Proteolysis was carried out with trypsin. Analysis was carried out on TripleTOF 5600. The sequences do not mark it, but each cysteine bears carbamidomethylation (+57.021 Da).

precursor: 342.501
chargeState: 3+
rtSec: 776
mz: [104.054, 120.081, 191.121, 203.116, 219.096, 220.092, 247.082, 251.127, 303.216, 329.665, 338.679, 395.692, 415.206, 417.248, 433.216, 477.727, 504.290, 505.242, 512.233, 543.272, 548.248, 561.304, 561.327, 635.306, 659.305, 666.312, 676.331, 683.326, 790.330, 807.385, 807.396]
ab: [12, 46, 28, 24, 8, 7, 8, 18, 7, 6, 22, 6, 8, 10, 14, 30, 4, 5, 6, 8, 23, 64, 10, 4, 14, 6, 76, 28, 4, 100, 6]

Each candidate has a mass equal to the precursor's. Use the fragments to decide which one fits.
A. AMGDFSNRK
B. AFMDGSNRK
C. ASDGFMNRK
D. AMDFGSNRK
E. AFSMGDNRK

Candidate B, AFMDGSNRK. Matched fragment ions of the b and y series: 3 for A, 6 for B, 2 for C, 4 for D and 3 for E.

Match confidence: 99%
Interpreted peaks: 807.39 is y7, 676.33 is y6, 561.30 is y5, 120.08 is imm F, 477.73 is y8 2+, 191.12 is a2, 659.31 is y6-NH3, 104.05 is imm M, 415.21 is internal-GSNR, 303.22 is y2, 329.67 is y6-H2O 2+, 504.29 is y4